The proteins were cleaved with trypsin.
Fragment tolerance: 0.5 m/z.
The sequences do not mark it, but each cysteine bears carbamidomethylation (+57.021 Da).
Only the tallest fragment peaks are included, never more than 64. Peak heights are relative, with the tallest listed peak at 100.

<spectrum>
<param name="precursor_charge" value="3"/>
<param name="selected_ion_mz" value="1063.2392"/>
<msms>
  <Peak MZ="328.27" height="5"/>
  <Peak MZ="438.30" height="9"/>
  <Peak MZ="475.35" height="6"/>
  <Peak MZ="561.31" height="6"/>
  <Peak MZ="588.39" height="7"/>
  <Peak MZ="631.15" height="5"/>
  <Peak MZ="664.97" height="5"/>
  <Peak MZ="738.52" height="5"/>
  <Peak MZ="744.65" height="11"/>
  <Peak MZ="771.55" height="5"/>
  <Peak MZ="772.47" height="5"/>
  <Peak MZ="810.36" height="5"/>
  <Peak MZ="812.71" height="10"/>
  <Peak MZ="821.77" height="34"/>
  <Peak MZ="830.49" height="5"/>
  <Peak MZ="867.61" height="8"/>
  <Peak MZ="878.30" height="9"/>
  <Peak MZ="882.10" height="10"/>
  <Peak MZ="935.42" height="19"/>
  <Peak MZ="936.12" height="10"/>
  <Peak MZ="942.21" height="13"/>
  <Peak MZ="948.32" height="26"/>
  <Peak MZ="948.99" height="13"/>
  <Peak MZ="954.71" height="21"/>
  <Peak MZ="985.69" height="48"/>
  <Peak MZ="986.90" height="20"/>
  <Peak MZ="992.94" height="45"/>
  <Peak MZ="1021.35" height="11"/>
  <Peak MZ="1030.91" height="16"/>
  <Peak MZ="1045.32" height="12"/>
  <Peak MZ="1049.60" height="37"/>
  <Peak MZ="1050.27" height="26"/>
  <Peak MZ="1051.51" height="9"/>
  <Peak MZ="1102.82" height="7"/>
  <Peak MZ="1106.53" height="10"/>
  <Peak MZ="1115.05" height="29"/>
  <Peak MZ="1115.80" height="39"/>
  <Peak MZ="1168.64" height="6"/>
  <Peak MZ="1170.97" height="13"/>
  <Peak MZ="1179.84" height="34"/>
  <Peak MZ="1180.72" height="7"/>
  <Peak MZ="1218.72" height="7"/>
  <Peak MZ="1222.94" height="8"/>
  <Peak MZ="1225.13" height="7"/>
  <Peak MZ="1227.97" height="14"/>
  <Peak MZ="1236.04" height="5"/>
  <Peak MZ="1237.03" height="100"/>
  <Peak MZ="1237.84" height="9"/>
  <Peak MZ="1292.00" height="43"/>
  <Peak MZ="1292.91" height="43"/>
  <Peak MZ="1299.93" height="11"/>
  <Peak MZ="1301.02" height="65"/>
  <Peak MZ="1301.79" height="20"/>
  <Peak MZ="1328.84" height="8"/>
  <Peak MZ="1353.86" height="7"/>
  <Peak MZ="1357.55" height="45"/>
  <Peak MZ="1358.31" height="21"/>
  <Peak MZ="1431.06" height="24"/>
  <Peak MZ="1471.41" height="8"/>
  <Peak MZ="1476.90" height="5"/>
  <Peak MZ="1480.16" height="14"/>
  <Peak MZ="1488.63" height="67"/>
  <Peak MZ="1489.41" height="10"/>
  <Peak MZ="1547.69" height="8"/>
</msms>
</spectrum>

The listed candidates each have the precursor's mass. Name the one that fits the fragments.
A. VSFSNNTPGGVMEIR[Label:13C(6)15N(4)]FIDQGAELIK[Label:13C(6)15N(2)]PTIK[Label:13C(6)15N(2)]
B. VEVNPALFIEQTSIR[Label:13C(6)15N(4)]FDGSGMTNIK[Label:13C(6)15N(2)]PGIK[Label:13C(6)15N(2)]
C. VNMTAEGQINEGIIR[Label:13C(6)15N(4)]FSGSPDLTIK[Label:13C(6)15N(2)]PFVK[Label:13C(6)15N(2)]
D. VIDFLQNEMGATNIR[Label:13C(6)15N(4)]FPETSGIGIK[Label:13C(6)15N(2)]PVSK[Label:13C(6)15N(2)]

Option D. Matching b and y ions: 7 for A, 6 for B, 4 for C and 25 for D.

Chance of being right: 0.99
Ions assigned:
b3 328.27
y4 438.30
b4 475.35
b5 588.39
y13^2 664.97
y14^2 738.52
y7 744.65
y15-H2O^2 812.71
y15^2 821.77
b7 830.49
y24^3 867.61
y16^2 878.30
y17^2 935.42
y18^2 985.69
y27^3 992.94
y19^2 1021.35
y20^2 1049.60
y11 1102.82
y21^2 1115.05
y22^2 1179.84
b11 1218.72
b22^2 1222.94
y23^2 1237.03
y24^2 1301.02
y13 1328.84
y25^2 1357.55
y26^2 1431.06
y27^2 1488.63